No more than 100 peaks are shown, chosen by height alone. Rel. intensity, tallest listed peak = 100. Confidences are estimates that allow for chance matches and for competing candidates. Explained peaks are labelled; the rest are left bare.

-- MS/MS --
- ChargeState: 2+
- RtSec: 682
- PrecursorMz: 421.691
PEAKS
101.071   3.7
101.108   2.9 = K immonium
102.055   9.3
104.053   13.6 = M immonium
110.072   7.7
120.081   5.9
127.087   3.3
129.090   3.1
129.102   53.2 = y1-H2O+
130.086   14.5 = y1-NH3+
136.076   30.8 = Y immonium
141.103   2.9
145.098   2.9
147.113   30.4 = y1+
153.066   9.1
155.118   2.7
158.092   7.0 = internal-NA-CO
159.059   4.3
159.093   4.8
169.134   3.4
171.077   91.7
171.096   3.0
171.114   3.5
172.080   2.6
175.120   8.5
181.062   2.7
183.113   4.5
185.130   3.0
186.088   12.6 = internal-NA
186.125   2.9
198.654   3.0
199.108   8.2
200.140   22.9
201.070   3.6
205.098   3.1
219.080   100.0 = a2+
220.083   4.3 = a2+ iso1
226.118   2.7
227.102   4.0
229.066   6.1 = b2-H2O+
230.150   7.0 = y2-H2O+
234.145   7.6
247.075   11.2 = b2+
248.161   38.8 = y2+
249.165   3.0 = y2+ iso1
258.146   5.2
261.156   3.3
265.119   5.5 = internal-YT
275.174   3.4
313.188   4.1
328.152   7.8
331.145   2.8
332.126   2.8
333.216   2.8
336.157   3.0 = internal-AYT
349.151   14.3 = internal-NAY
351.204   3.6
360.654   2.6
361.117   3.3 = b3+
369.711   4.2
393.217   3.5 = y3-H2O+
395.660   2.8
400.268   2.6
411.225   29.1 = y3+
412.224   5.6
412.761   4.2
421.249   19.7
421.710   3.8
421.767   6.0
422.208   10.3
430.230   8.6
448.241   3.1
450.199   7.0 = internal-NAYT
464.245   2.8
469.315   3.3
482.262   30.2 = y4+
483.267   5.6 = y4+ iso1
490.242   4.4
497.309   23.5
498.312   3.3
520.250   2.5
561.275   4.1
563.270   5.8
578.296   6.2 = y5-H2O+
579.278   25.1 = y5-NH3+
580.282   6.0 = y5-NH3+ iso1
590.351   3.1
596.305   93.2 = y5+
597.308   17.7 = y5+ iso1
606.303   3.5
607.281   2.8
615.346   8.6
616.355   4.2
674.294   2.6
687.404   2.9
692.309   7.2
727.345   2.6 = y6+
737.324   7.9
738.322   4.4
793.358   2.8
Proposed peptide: DMNAYTK
Certainty: 0.99
Other possibilities: none close
Modified residues: none
Elemental formula: C35H55N9O13S
Calculated monoisotopic mass: 841.3640 Da
Bonds covered: 6 of 6
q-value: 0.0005
Protein: Tungsten-containing formylmethanofuran dehydrogenase 2 subunit B (fwdB, Q6LWL8)
Observed mass: 841.367 Da
Termini: one end was not made by the enzyme
Residues whose order the peaks leave open: none

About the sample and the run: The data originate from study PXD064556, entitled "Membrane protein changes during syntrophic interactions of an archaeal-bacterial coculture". Species in the dataset: Nitratidesulfovibrio vulgaris str. Hildenborough and Methanococcus maripaludis S2. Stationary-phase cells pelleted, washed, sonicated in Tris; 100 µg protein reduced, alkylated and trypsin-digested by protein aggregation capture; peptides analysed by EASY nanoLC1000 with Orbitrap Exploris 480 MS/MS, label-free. Conditions of this sample: treatment: monoculture; material: whole cells; medium: CCMA medium, anaerobic, 37 °C; time: stationary phase. The proteins underwent trypsin digestion. The spectra come from Orbitrap Exploris 480, and fragmentation was by HCD.